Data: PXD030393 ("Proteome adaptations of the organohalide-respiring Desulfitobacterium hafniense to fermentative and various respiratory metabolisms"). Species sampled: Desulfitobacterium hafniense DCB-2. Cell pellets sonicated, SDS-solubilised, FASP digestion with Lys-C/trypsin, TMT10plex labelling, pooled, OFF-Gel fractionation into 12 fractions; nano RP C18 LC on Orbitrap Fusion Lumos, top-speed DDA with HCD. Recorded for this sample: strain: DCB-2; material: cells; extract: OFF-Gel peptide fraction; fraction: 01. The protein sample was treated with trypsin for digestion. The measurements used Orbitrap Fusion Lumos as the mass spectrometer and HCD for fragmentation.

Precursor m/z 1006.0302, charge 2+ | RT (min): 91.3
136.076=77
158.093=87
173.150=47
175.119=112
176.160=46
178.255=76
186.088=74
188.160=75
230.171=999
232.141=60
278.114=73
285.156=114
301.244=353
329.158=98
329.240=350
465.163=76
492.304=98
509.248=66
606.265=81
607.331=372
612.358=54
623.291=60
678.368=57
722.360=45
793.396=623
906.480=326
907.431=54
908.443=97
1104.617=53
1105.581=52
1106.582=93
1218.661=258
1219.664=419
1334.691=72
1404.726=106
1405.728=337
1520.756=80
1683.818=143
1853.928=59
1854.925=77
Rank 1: (tmt)-VYDADLVVGQVNYNGR
Probability: 99%
Close rivals: none found
Modified residues: a TMT 6/10/11-plex tag on the N-terminus | Monoisotopic mass: 2010.0373 Da | Error: +4.2 ppm | Share of listed intensity explained: 73% | Backbone bonds with an ion: 12 of 15 | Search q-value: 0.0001 | Protein: Uncharacterized protein (Dhaf_0992, B8FYG5) | Protein positions: 292-307 | Organism: Desulfitobacterium hafniense | Residues whose order the peaks leave open: G9-Q10, Y13-N14
Peak labels:
| m/z | ion |
|---|---|
| 175.119 | y1 |
| 232.141 | y2 |
| 509.248 | y4 |
| 623.291 | y5 |
| 722.360 | y6 |
| 1105.581 | y10 |
| 1218.661 | y11 |
| 1404.726 | y13 |
| 329.240 | b1 |
| 492.304 | b2 |
| 607.331 | b3 |
| 678.368 | b4 |
| 793.396 | b5 |
| 906.480 | b6 |
| 1104.617 | b8 |
| 158.093 | y1-NH3 |
| 329.158 | y3-NH3 |
| 606.265 | y5-NH3 |
| 301.244 | a1 |
| 186.088 | int(GQ) |
| 278.114 | int(NY) |
| 285.156 | int(VGQ) |
| 465.163 | int(YDAD) |
| 136.076 | Imm-Y |
| 230.171 | cleaved tag |